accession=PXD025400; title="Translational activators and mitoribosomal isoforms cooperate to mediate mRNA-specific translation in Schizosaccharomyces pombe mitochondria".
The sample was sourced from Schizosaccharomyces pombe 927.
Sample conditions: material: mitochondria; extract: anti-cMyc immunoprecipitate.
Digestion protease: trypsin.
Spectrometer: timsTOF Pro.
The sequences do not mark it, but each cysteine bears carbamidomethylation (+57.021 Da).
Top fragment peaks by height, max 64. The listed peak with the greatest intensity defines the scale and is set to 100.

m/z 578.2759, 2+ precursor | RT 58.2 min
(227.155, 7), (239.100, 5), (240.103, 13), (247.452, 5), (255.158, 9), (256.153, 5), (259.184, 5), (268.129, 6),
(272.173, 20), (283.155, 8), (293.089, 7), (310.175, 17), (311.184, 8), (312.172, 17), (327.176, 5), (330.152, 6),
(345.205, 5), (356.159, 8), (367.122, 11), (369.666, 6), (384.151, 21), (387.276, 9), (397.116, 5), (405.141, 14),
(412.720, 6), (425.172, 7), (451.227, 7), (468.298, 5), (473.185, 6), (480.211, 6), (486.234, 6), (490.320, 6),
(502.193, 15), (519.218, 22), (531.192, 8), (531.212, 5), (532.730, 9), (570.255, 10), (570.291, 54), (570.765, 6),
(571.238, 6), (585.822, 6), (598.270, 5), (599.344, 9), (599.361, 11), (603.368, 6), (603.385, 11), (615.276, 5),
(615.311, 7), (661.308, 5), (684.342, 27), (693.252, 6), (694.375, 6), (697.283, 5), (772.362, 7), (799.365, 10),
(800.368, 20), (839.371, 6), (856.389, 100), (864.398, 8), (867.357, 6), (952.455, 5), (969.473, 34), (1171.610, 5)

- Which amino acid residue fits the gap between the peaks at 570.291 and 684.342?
  Difference 114.051, in line with asparagine (N) (residue mass 114.043).

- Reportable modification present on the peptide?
  Nope.

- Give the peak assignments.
  310.175 is y2 | 570.291 is y4 | 684.342 is y5 | 799.365 is y6 | 856.389 is y7 | 969.473 is y8 | 839.371 is y7-NH3 | 952.455 is y8-NH3 | 272.173 is a2 | 384.151 is internal GDNP

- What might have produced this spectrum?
  WIGDNPYYK
Confidence: 99%
Close rivals: -

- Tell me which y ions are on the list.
  y2, y4, y5, y6, y7 and y8.

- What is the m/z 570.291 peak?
  Ion y4 is the peak at m/z 570.291: the last 4 residues (PYYK), charge 1+.

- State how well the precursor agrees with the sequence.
  Error -2.1 ppm vs. calculated m/z 578.2771.